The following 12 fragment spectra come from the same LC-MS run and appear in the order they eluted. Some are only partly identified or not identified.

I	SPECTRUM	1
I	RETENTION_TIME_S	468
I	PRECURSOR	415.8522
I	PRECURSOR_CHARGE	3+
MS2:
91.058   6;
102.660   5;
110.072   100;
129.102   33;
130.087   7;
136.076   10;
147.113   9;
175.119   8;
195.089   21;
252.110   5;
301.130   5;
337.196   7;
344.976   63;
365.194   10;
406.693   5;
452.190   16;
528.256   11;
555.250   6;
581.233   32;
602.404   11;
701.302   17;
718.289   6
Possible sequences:
* HGGLYHENM[+31.9898]R (probable)
Elemental formula: C51H76N18O17S | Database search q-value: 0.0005 | Taxon: Homo sapiens
Peak annotations: 110.072: H immonium, 136.076: Y immonium, 175.119: y1, 195.089: b2, 252.110: b3, 301.130: internal-YH, 337.196: a4, 365.194: b4, 452.190: y3, 528.256: b5, 581.233: y4, 718.289: y5

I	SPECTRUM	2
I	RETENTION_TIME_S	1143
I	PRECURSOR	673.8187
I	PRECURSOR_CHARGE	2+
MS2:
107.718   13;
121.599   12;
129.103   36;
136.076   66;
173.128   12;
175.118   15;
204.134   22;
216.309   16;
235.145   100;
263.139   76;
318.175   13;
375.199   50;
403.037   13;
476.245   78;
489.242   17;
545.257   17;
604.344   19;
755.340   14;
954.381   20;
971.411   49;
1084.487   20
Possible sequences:
* VYLSEC[+47.9847]KTGNGK (probable)
Elemental formula: C55H91N15O22S | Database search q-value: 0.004 | Taxon: Homo sapiens
Peak annotations: 129.103: y1-18, 136.076: Y immonium, 204.134: y2, 235.145: a2, 263.139: b2, 318.175: y3, 375.199: y4, 476.245: y5, 604.344: y6, 755.340: y7, 954.381: y9-17, 971.411: y9, 1084.487: y10

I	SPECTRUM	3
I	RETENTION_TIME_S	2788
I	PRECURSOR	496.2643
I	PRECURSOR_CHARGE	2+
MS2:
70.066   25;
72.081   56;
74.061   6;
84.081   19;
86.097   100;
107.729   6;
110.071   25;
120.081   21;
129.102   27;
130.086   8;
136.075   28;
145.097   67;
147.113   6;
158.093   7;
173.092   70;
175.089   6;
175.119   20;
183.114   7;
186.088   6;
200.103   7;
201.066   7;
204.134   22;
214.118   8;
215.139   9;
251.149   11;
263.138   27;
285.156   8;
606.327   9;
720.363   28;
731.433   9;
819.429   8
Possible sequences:
* TAVNALW[+31.9898]GK (probable)
Elemental formula: C44H70N12O14 | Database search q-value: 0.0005 | Taxon: Homo sapiens
Peak annotations: 72.081: V immonium, 74.061: a1, 84.081: K-17 immonium, 86.097: L/I immonium, 129.102: y1-18, 130.086: y1-17, 145.097: a2, 147.113: y1, 158.093: internal-NA-28, 173.092: b2, 186.088: internal-NA, 204.134: y2, 214.118: internal-VN, 285.156: internal-AVN, 606.327: y5, 720.363: y6, 819.429: y7

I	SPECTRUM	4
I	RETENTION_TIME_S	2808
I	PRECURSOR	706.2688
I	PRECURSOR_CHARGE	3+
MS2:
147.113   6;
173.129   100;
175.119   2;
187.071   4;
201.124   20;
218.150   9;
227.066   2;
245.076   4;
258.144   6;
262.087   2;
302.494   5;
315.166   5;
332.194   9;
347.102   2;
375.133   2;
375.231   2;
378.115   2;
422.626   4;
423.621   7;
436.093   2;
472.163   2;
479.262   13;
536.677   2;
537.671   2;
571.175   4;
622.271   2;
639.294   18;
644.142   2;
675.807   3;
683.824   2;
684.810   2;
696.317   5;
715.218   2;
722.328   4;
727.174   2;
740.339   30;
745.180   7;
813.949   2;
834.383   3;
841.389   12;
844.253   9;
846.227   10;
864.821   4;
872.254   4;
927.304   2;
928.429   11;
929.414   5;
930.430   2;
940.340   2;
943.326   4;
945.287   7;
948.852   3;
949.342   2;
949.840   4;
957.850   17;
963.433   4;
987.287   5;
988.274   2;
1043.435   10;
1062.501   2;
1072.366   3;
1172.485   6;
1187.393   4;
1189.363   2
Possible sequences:
* SLGEC[+57.0215]C[+57.0215]DVEDSTTC[+57.0215]FNAK with an aluminium ion in place of three protons (+23.958 Da) (unlocalised) (probable)
Taxon: Homo sapiens
Peak annotations: 147.113: y1, 173.129: a2, 201.124: b2, 218.150: y2, 227.066: internal-ED-18, 245.076: internal-ED, 258.144: b3, 262.087: internal-TC[+57.0215], 315.166: y3-17, 332.194: y3, 375.133: internal-C[+57.0215]DV, 436.093: internal-C[+57.0215]C[+57.0215]D, 479.262: y4, 571.175: b5, 622.271: y5-17, 639.294: y5, 722.328: y6-18, 740.339: y6, 841.389: y7, 846.227: b7, 927.304: b8-18, 928.429: y8, 949.840: y16-18^2+, 1043.435: y9, 1172.485: y10, 1189.363: b10

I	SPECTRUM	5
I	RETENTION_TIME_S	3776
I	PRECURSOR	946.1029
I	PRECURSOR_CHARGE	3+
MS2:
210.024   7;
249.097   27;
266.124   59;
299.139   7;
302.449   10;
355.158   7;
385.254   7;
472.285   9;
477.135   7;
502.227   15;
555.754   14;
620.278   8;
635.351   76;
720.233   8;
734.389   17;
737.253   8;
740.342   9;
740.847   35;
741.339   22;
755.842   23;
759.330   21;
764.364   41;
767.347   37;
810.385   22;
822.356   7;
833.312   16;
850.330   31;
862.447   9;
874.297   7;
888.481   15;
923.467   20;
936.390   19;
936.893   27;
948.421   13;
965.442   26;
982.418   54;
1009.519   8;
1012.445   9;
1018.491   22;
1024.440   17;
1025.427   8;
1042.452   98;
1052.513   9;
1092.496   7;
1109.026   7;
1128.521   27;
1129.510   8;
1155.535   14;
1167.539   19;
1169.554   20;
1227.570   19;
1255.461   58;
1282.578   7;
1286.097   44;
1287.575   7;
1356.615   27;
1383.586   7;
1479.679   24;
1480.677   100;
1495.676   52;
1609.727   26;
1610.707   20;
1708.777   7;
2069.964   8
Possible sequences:
* HQPQEFPTYVEPTN[+0.9840]DEIC[+57.0215]EAFRK (confident)
Elemental formula: C125H182N32O42S | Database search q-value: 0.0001
Peak annotations: 249.097: b2-17, 266.124: b2, 355.158: internal-PQE, 502.227: internal-PQEF, 555.754: b9-18^2+, 620.278: b5, 740.847: y12^2+, 767.347: b6, 810.385: y6, 923.467: y7, 948.421: b8-17, 965.442: b8, 1052.513: y8, 1109.026: y18^2+, 1128.521: b9, 1167.539: y9, 1227.570: b10, 1282.578: y10, 1286.097: y21^2+, 1356.615: b11, 1480.677: y12, 1609.727: y13, 1708.777: y14, 2069.964: y17

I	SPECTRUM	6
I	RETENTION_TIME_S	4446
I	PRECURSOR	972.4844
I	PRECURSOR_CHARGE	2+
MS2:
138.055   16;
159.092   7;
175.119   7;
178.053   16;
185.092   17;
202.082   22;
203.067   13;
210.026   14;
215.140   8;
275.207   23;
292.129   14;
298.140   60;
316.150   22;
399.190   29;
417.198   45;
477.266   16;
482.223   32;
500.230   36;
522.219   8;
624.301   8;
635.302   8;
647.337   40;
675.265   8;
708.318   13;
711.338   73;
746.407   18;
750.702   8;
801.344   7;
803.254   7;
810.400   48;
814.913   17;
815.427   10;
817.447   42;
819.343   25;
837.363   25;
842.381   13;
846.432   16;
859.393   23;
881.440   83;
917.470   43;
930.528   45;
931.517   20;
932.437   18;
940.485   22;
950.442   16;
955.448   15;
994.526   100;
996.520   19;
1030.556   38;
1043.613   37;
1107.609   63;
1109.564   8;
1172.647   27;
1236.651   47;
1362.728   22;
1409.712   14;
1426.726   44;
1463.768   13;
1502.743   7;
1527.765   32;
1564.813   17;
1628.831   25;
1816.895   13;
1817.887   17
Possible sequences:
* DSITTW[+3.9949]EILAVSM[+15.9949]SDKK (probable)
Elemental formula: C83H138N20O31S | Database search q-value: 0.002 | Taxon: Homo sapiens
Peak annotations: 159.092: W immonium, 203.067: b2, 215.140: internal-IT, 275.207: y2, 292.129: internal-TW[+3.9949], 298.140: b3-18, 316.150: b3, 399.190: b4-18, 417.198: b4, 477.266: y4, 500.230: b5-18, 522.219: internal-TTW[+3.9949]E, 624.301: y5, 647.337: y6-64, 708.318: b6, 711.338: y6, 746.407: y7-64, 810.400: y7, 814.913: y14^2+, 817.447: y8-64, 819.343: b7-18, 837.363: b7, 881.440: y8, 930.528: y9-64, 932.437: b8-18, 940.485: precursor-64^2+, 950.442: b8, 994.526: y9, 1043.613: y10-64, 1107.609: y10, 1172.647: y11-64, 1236.651: y11, 1362.728: y12-64, 1409.712: y12-17, 1426.726: y12, 1463.768: y13-64, 1527.765: y13, 1564.813: y14-64, 1628.831: y14

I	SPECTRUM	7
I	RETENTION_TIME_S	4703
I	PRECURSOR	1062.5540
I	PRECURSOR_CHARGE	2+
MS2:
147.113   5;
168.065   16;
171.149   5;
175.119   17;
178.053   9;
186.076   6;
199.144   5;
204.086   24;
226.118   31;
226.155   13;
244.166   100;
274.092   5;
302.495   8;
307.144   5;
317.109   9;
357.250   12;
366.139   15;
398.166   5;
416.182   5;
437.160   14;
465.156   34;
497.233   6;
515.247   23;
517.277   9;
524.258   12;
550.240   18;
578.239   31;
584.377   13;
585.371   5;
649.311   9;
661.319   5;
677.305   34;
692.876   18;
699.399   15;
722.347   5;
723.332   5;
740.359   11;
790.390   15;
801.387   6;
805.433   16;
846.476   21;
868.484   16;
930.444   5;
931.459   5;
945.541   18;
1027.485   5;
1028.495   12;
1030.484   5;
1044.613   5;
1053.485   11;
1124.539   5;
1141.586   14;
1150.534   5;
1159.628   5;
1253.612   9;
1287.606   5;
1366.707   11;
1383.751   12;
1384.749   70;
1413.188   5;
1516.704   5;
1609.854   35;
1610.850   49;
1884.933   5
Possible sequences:
* VVN[+0.9840]NSPQPQN[+0.9840]VVFDVQIPK (possible)
* VVNN[+0.9840]SPQPQN[+0.9840]VVFDVQIPK (unlikely)
The site of the modification is ambiguous.
Taxon: Homo sapiens
Peak annotations (best match): 147.113: y1, 171.149: a2, 199.144: b2, 226.118: internal-PQ, 226.155: y2-18, 244.166: y2, 317.109: internal-N[+0.9840]NS, 357.250: y3, 497.233: b5-18, 515.247: b5, 584.377: y5, 692.876: y12^2+, 699.399: y6, 722.347: b7-18, 723.332: b7-17, 740.359: b7, 805.433: y14^2+, 846.476: y7, 945.541: y8, 1044.613: y9, 1159.628: y10, 1384.749: y12, 1609.854: y14, 1610.850: y14 M+1

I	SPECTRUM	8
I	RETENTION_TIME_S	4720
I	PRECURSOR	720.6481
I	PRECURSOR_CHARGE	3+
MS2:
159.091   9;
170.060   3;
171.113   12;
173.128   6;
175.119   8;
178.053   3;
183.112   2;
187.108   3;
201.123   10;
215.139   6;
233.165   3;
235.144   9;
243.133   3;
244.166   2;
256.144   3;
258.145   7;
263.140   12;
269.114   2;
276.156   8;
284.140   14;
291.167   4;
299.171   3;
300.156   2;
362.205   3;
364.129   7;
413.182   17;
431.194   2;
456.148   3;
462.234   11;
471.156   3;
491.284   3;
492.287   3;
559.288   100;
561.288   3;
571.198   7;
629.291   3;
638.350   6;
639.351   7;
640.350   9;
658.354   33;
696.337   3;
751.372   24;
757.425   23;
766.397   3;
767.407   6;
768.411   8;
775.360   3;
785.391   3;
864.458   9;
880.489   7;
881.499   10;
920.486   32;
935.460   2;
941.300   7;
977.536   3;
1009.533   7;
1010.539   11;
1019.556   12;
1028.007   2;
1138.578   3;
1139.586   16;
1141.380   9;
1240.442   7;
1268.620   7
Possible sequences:
* LGQSLDC[+57.0215]NAEVYVVPWEK plus an iron(III) ion in place of three protons (+52.911 Da), site not determined (probable)
Taxon: Homo sapiens
Peak annotations: 159.091: W immonium, 171.113: b2, 173.128: internal-SL-28, 183.112: internal-SL-18, 201.123: internal-SL, 235.144: internal-VY-28, 256.144: internal-PW-28, 258.145: y2-18, 263.140: internal-VY, 276.156: y2, 284.140: internal-PW, 299.171: b3, 300.156: internal-AEV, 362.205: internal-VYV, 413.182: internal-PWE, 462.234: y3, 559.288: y4, 640.350: y5-18, 658.354: y5, 757.425: y6, 920.486: y7, 941.300: b8, 1019.556: y8, 1141.380: b10, 1240.442: b11

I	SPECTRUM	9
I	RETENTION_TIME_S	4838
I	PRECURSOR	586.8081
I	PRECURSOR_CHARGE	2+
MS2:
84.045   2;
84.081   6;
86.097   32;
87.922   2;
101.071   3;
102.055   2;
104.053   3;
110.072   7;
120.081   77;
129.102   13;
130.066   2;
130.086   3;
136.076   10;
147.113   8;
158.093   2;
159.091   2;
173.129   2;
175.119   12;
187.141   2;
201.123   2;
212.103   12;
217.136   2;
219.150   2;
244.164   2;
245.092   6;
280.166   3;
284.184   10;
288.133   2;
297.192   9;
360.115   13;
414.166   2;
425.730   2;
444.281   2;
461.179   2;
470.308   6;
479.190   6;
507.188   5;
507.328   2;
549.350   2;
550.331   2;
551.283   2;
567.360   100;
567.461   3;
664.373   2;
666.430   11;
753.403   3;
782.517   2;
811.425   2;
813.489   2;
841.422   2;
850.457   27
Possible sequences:
* D[-18.0106]FDFVPPVVR (probable)
Elemental formula: C57H81N13O14 | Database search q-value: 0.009 | Taxon: Homo sapiens
Peak annotations: 120.081: F immonium, 158.093: y1-17, 175.119: y1, 245.092: b2, 284.184: y5^2+, 360.115: b3, 470.308: y4, 479.190: a4, 507.188: b4, 550.331: y5-17, 567.360: y5, 666.430: y6

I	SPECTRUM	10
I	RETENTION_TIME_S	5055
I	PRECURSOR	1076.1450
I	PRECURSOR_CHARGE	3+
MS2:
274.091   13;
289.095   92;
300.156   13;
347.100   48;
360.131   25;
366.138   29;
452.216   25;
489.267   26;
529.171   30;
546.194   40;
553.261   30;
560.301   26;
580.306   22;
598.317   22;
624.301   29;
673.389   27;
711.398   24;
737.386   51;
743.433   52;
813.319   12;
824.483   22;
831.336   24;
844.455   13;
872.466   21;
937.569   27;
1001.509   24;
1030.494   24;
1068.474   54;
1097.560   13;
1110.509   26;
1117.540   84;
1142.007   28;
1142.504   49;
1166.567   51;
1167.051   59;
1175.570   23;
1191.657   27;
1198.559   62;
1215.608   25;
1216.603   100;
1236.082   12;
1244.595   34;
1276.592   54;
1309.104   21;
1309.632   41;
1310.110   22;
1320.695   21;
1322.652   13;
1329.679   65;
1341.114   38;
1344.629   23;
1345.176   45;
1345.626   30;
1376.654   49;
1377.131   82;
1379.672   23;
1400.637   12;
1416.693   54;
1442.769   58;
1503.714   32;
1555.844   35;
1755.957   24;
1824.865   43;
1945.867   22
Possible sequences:
* GEC[+57.0215]QAEGVLFFQGDREWFW[+31.9898]DLATGTM[+15.9949]K (unlikely)
* GEC[+57.0215]QAEGVLFFQGDREW[+31.9898]FWDLATGTM[+15.9949]K (unlikely)
The site of the modification is ambiguous.
Peak annotations (best match): 300.156: internal-DLA, 347.100: b3, 360.131: internal-C[+57.0215]QA, 452.216: y4, 489.267: y5-64, 529.171: b5-17, 546.194: b5, 553.261: y5, 560.301: y6-64, 624.301: y6, 673.389: y7-64, 737.386: y7, 813.319: b8-18, 1068.474: y17^2+, 1142.007: y18^2+, 1142.504: y18^2+ M+1, 1198.559: y19^2+, 1244.595: y21-64^2+, 1276.592: y21^2+, 1341.114: y22^2+

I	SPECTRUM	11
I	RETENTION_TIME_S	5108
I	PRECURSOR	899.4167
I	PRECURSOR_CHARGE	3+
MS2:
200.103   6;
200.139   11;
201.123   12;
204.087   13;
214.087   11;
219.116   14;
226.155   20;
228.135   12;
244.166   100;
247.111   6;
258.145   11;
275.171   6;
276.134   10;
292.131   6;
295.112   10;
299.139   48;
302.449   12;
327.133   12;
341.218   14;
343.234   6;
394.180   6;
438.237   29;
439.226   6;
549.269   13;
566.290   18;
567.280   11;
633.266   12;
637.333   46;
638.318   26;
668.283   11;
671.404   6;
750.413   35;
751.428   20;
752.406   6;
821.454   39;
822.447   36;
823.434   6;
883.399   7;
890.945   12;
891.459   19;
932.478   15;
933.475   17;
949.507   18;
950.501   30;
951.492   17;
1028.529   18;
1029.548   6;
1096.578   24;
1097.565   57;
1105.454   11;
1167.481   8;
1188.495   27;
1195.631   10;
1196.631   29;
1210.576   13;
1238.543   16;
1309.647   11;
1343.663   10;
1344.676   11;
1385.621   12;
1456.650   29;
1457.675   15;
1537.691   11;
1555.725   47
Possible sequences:
* YYGGGYGSTQATFM[+15.9949]VFQ[+0.9840]ALAQYQK (probable)
Elemental formula: C124H174N28O38S | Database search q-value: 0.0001
Peak annotations: 258.145: y2-17, 275.171: y2, 299.139: a2, 327.133: b2, 394.180: internal-FM[+15.9949]V, 438.237: y3, 549.269: y4-17, 566.290: y4, 637.333: y5, 750.413: y6, 821.454: y7, 933.475: y8-17, 950.501: y8, 1097.565: y9, 1105.454: b11, 1188.495: b12-18, 1196.631: y10, 1343.663: y11, 1344.676: y11 M+1

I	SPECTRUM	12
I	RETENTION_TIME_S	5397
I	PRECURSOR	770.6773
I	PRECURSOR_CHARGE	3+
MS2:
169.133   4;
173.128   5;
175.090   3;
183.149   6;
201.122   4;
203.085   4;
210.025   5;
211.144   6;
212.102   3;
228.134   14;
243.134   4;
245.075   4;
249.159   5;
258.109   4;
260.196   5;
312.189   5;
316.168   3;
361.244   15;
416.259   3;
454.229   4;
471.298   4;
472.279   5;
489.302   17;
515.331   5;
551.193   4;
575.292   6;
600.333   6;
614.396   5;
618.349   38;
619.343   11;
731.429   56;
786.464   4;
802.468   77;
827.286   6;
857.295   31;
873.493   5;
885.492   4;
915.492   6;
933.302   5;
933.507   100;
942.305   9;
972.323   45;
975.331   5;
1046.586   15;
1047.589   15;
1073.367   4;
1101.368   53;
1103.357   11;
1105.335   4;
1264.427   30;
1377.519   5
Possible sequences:
* VQLSNDFDEYIMAIEQTIK with an iron(III) ion in place of three protons (+52.911 Da) (unlocalised) (probable)
Taxon: Homo sapiens
Peak annotations: 173.128: internal-LS-28, 175.090: internal-MA-28, 201.122: internal-LS, 203.085: internal-MA, 228.134: b2, 243.134: internal-IE, 245.075: internal-DE, 258.109: internal-EQ, 260.196: y2, 316.168: internal-IMA, 361.244: y3, 471.298: y4-18, 472.279: y4-17, 489.302: y4, 600.333: y5-18, 618.349: y5, 731.429: y6, 802.468: y7, 857.295: b7, 915.492: y8-18, 933.507: y8, 972.323: b8, 1046.586: y9, 1047.589: y9 M+1, 1073.367: a9, 1101.368: b9, 1264.427: b10, 1377.519: b11

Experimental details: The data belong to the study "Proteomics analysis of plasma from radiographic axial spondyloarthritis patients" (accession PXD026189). The sample is from Homo sapiens. Sample details: material: depleted plasma; time: baseline; treatment: none (pre-treatment); clinical group: axial spondyloarthritis, non-responder. Digestion: trypsin. Analysis was carried out on Q Exactive HF.